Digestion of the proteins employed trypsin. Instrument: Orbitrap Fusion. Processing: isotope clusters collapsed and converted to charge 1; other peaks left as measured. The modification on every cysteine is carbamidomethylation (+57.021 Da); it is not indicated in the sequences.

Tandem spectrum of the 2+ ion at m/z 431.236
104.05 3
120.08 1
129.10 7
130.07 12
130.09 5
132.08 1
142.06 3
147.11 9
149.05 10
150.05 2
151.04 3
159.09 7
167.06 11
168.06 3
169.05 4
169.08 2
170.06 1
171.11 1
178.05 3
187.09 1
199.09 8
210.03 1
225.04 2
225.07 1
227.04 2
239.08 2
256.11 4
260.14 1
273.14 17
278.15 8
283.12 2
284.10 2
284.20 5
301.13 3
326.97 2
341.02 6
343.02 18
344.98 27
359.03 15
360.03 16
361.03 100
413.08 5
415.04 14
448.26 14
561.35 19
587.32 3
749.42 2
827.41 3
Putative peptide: NWLGLMK (prob. 99%)
Mods: none
Formula: C40H64N10O9S
Calculated monoisotopic mass: 860.4578 Da
Intensity explained: 26%
Backbone bonds with an ion: 4 of 6
Labelled peaks: 147.11 y1, 278.15 y2, 448.26 y4, 561.35 y5, 301.13 b2, 129.10 y1-H2O, 130.09 y1-NH3, 260.14 y2-H2O, 283.12 b2-H2O, 284.10 b2-NH3, 273.14 a2, 284.20 internal-LGL, 104.05 immonium M, 159.09 immonium W